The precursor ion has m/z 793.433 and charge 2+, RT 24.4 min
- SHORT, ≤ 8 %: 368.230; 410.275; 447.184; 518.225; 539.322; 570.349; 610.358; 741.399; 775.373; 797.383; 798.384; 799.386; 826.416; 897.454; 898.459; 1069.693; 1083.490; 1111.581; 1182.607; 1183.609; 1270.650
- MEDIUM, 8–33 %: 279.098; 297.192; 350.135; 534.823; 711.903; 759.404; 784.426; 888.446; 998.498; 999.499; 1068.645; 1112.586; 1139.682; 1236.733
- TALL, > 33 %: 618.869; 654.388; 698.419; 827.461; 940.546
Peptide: YDAPAKLEPALLER, probability 99%
Intensity explained: 84%
Source protein: D-alanine-D-alanine ligase family protein (MXAN_4097, Q1D4Z8)
Taxon: Myxococcus xanthus
Order not fixed by the main ion series: P9-R14
Fragment matches:
b2	279.098
int(PAK)	297.192
b3	350.135
int(APAK)	368.230
int(PAKL)	410.275
b4	447.184
b5	518.225
y9^2	534.823
int(PAKLE)	539.322
y11-NH3^2	610.358
y11^2	618.869
y12^2	654.388
y6	698.419
y13^2	711.903
b7-H2O	741.399
b7	759.404
parent-H2O^2	784.426
y7	827.461
b8	888.446
y8	940.546
y9	1068.645
y10	1139.682
y11	1236.733

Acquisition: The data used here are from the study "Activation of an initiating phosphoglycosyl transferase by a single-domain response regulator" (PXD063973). The sample analysed here came from Myxococcus xanthus DK 1622. The sample: strain: DK1622 background; material: cells. Digestion protease: trypsin. The instrument in this experiment was Orbitrap Exploris 480; ions were fragmented by HCD.